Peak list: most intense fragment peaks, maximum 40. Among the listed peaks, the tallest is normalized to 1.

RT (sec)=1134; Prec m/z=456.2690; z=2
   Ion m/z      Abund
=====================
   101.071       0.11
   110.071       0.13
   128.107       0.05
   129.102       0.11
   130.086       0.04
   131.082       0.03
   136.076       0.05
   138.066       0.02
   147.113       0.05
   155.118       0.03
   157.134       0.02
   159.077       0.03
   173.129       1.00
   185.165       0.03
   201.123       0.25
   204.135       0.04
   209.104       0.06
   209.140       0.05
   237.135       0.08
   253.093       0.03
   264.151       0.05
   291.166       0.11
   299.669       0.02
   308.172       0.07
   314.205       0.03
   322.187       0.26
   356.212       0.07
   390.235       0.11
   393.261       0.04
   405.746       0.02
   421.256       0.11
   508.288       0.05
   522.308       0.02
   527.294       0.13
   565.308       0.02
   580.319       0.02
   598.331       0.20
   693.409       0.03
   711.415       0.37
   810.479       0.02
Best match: TVLAHVSGK - 99%
Precursor error: -0.2 ppm
Backbone bonds with an ion: 8 of 8
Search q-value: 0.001
Protein's organism: Bacillus amyloliquefaciens
Observed mass: 910.523 Da
Peptide ends: one end was not made by the enzyme
Residues whose order the peaks leave open: none
Fragment ions: 147.11 is y1 | 204.14 is y2 | 291.17 is y3 | 390.24 is y4 | 527.29 is y5 | 264.15 is y5^2 | 598.33 is y6 | 299.67 is y6^2 | 711.42 is y7 | 356.21 is y7^2 | 810.48 is y8 | 405.75 is y8^2 | 201.12 is b2 | 314.21 is b3 | 522.31 is b5 | 129.10 is y1-18 | 130.09 is y1-17 | 580.32 is y6-18 | 693.41 is y7-18 | 173.13 is a2 | 209.10 is internal-AH | 209.14 is internal-HV-28 | 237.14 is internal-HV | 308.17 is internal-AHV | 322.19 is internal-LAH | 421.26 is internal-VLAH | 110.07 is H immonium

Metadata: The sample was taken from Bacillus amyloliquefaciens. Sample conditions: strain: Ba168 (CGMCC 6462); material: culture supernatant proteins; medium: inorganic nitrogen medium (glucose, ammonium sulfate); time: 72 h; extract: ammonium sulfate precipitate, tryptic digest. Digested with trypsin. Spectra from Q Exactive.